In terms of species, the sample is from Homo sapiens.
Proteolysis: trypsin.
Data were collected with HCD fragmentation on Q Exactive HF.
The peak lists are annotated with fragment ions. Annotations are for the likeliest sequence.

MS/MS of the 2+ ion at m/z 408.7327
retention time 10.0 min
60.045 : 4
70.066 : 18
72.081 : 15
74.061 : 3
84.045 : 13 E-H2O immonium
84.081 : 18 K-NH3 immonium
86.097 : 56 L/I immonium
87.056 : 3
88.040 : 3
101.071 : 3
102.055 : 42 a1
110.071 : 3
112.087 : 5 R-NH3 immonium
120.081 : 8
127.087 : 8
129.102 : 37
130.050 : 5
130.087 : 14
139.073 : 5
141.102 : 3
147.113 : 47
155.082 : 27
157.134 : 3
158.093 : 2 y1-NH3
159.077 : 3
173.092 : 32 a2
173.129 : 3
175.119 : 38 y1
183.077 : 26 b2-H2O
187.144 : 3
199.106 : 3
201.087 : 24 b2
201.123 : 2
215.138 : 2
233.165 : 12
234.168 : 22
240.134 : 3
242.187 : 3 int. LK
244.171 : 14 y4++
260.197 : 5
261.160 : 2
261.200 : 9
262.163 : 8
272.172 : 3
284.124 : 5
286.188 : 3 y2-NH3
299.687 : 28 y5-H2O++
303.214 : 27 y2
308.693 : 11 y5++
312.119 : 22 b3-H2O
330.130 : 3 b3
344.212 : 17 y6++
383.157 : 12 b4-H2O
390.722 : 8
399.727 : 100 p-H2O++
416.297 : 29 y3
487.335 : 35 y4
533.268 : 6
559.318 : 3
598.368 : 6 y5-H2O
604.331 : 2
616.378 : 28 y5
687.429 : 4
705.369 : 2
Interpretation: EAEALKR
Certainty: near certain, 99%
Modifications: none | Precursor mass error: +0.9 ppm | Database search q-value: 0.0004 | Residues whose order the peaks leave open: none